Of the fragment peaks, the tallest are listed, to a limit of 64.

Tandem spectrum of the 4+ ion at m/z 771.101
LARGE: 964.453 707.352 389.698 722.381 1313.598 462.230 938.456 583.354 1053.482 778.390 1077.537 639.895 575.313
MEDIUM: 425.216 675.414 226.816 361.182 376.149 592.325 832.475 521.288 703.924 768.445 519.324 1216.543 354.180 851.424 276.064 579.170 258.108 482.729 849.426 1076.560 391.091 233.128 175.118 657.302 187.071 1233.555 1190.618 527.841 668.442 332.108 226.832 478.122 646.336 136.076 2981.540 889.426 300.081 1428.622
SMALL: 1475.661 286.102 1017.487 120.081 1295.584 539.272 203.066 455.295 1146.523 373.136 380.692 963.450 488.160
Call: [TMTpro]-TDADAADLITSDC[Carbamidomethyl]DPYDSEFITGER - 99%
Calculated monoisotopic mass: 3080.3729 Da | Stretches of unproven order: T1-D2, T10-C13, G23-E24
Annotation:
imm F	120.081
imm Y	136.076
y1+	175.118
int(DA)	187.071
int(SD)	203.066
int(ADA)	258.108
int(DC[Carbamidomethyl])	276.064
int(DSE)	332.108
y3+	361.182
int(DADA)	373.136
int(DPY)	376.149
int(DC[Carbamidomethyl]D)	391.091
y4+	462.230
int(SDC[Carbamidomethyl]D)	478.122
b2+	521.288
y5+	575.313
b3+	592.325
y11++	657.302
b4+	707.352
y6+	722.381
b5+	778.390
b6+	849.426
y7+	851.424
y8+	938.456
b7+	964.453
y9+	1053.482
b8+	1077.537
b9+	1190.618
y10+	1216.543
y11-H2O+	1295.584
y11+	1313.598
y12+	1428.622
Further peaks fit a co-eluting peptide: [TMTpro]-ILHIQQQLAGEQVALSDEVNQSEQTTNFHNR (5+), giving b3+ 668.442, y7+ 889.426, y8+ 1017.487, y9+ 1146.523, y10+ 1233.555, y12+ 1475.661

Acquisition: Proteins were digested with trypsin. Data acquired on Orbitrap Fusion Lumos.